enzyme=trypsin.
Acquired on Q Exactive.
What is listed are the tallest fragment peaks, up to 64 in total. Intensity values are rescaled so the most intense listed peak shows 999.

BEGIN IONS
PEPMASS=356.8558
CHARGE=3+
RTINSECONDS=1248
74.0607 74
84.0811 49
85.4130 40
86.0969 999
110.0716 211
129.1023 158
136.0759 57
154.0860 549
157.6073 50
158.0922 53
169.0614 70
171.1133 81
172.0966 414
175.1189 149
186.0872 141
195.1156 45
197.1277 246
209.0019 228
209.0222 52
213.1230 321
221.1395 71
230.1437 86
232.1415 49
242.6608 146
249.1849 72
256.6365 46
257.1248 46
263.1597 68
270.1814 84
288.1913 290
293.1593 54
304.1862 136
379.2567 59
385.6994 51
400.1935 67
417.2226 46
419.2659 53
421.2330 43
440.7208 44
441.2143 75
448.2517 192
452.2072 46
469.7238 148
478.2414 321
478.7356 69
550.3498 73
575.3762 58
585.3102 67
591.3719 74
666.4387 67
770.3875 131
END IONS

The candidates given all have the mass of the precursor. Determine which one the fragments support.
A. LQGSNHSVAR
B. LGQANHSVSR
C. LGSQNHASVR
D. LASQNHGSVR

B
Compare the matched b and y ions: 4 for A, 8 for B, 3 for C and 2 for D.

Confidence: near certain
Fragment ions: 86.0969 (immonium L/I); 478.2414 (y9++); 110.0716 (immonium H); 448.2517 (y4+); 175.1189 (y1+); 469.7238 (y9-NH3++); 770.3875 (y7+); 171.1133 (b2+); 441.2143 (y8-NH3++); 585.3102 (y5+); 293.1593 (y5++); 158.0922 (y1-NH3+); 385.6994 (y7++); 257.1248 (int. GQA); 440.7208 (y8-H2O++)